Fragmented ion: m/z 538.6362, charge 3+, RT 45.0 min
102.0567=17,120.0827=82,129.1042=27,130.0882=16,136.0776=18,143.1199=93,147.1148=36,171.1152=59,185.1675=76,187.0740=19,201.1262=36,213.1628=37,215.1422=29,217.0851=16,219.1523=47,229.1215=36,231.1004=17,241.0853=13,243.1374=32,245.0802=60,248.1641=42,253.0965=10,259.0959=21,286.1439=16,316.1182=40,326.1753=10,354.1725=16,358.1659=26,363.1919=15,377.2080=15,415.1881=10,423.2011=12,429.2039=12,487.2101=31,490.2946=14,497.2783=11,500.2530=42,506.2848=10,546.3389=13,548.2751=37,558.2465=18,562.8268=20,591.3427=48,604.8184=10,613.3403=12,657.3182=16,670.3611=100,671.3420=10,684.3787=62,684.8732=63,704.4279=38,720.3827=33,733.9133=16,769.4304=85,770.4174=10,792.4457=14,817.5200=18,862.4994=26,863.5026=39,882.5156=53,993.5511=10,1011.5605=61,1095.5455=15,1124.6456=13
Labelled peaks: y1 = 147.1148 | y12²⁺ = 684.3787 | y13²⁺ = 733.9133 | y1-NH3 = 130.0882 | a2 = 219.1523 | immonium F = 120.0827 | immonium Y = 136.0776
Possible sequences:
1) FVYRPEYLATAGVK, 60%
2) none of these, 40%
Observed mass: 1612.887 Da

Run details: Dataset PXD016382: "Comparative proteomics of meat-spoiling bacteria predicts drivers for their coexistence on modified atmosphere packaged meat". Recorded for this sample: material: bacterial cells; medium: meat simulation medium; time: exponential growth phase. The proteins had been digested by trypsin. Measured on Q Exactive HF-X (HCD).